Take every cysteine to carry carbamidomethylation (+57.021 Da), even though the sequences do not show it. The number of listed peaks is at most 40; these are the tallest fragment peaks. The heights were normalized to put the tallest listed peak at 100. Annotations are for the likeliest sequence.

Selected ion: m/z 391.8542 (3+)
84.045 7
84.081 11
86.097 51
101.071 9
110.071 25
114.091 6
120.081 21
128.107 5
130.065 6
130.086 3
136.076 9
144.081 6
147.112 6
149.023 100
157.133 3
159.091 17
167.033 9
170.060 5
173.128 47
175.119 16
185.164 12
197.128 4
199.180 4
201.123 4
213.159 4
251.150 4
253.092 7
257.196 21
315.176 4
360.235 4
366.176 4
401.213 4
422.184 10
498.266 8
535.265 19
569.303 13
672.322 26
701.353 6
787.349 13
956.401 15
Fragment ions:
- 86.097: imm L/I
- 110.071: imm H
- 159.091: imm W
- 173.128: a2
- 175.119: y1
- 201.123: b2
- 251.150: int(HL)
- 253.092: int(DH)
- 366.176: int(DHL)
- 422.184: y3
- 535.265: y4
- 672.322: y5
- 787.349: y6
- 956.401: y7-NH3
Best match: TVWDHLCSR [99%]
Mods: only the fixed ones; Elemental formula: C50H76N16O15S; Theoretical neutral mass: 1172.5397 Da; Precursor mass error: +0.9 ppm; Bond coverage: 6 of 8; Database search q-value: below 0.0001; Protein's organism: Schistosoma mansoni

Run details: Species: Schistosoma mansoni. Adult worms perfused from mice at 45 days, fixed in RNAlater, microdissected; sonicated, RapiGest denaturation, reduction/alkylation, trypsin digestion; nano-LC-MS/MS DDA on Q Exactive HF, Orbitrap Fusion (CID/HCD) or Q Exactive (geLC). Recorded for this sample: material: male posterior third (back end); time: adult, 45 days after mouse infection; sex: male. The peptides come from proteins digested with trypsin.